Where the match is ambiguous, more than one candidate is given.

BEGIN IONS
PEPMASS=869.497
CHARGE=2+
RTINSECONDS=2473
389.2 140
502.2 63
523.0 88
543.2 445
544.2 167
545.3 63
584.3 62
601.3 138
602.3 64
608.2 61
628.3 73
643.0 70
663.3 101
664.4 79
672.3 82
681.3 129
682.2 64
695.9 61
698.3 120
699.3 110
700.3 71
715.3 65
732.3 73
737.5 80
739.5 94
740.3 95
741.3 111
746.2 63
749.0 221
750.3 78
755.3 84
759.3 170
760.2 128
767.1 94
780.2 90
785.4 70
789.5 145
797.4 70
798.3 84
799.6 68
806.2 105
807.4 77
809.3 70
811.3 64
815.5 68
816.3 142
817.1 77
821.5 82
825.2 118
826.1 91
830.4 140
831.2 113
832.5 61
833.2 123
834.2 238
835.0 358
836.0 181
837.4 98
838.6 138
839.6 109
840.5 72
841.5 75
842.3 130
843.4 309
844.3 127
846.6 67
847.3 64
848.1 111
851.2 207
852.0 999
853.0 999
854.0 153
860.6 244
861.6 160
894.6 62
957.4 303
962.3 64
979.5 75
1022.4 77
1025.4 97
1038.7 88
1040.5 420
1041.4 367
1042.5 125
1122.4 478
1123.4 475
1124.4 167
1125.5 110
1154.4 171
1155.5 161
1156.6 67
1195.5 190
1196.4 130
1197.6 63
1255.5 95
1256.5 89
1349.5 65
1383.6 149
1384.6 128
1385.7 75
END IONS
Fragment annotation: [(543.2, "y5"), (1040.5, "y10"), (860.6, "precursor-H2O 2+"), (1195.5, "b12"), (1154.4, "y11"), (759.3, "y7"), (544.2, "y5 M+1"), (1383.6, "y14"), (830.4, "y8"), (389.2, "y3"), (1196.4, "b12 M+1"), (681.3, "b7-NH3"), (1384.6, "y14 M+1"), (698.3, "b7"), (741.3, "y7-H2O"), (1255.5, "y12"), (1256.5, "y12 M+1"), (672.3, "y6"), (1022.4, "y10-H2O"), (979.5, "b10"), (628.3, "y12 2+"), (1349.5, "b14"), (682.2, "b7-NH3 M+1"), (584.3, "b6")]
Best match: KLIGATNPLASEPGTIR (confidence 50%); KIIGATNPLASEPGTIR (confidence 50%)
The sequence fits with Ile and with Leu.
Observed mass: 1736.979 Da

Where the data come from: Untargeted LC-MS runs of samples labelled Opuntia (prickly pear cactus), in two groups coded E and EndoR that were acquired on different occasions. The proteins underwent trypsin digestion. Frag. method: CID. Fragment masses are of low resolution, good to about 0.5 m/z.